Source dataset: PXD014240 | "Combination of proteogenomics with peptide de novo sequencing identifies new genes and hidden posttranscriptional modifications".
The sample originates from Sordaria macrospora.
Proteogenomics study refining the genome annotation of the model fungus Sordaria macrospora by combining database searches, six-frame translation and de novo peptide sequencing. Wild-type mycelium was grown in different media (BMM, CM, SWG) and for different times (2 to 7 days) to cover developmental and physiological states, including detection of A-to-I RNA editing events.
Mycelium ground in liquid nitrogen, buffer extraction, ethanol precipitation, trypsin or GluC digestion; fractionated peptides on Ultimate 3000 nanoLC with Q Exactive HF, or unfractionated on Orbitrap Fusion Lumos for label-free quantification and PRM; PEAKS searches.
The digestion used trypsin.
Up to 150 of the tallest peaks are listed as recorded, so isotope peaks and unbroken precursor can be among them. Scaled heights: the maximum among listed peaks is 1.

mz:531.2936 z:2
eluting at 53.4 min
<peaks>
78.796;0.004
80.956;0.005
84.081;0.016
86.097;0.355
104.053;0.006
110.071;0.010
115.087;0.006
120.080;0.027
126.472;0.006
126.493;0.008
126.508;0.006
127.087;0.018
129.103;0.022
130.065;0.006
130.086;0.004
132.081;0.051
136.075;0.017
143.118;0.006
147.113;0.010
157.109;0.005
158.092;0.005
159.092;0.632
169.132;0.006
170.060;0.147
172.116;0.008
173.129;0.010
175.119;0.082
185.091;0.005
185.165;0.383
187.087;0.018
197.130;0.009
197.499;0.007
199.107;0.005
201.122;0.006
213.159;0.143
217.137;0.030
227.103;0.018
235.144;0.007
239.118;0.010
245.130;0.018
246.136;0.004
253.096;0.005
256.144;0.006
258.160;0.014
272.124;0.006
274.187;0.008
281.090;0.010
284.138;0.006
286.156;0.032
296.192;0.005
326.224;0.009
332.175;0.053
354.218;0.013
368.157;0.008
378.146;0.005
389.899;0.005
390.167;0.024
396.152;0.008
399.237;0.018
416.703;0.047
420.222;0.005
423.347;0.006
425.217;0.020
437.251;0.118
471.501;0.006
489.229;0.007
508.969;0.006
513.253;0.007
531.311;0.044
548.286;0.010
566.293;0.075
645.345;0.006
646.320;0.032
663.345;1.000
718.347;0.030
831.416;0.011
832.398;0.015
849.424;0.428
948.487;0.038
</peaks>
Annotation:
ion	m/z
y1+ +R	175.119
y2+ +V	274.187
y3+ +Y	437.251
y4+ +E	566.293
y5+ +P	663.345
y5++	332.175
y6+ +W	849.424
y6++	425.217
y7+ +V	948.487
b2+ +IV	213.159
b3+ +W	399.237
y1-H2O+	157.109
y1-NH3+	158.092
y3-NH3+	420.222
y4-H2O+	548.286
y5-NH3+	646.320
y6-H2O+	831.416
y6-NH3+	832.398
y6-NH3++	416.703
a2+	185.165
PE-CO internal	199.107
PE internal	227.103
WP-CO internal	256.144
VW-CO internal	258.160
WP internal	284.138
VW internal	286.156
PEY internal	390.167
Imm-L/I	86.097
Imm-Y	136.075
Imm-W	159.092
Candidate peptides:
1) IVWPEYVR, 99%
Modified residues: none
Chemical formula: C52H76N12O12
Monoisotopic mass: 1060.5706 Da
Bond coverage: 7 of 7
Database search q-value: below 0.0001
Source protein: Nicotinamide riboside kinase 1 (SMACR_06226, A0A8S8ZSS1)
Position in protein: 259-266
Organism: Sordaria macrospora
Observed mass: 1060.573 Da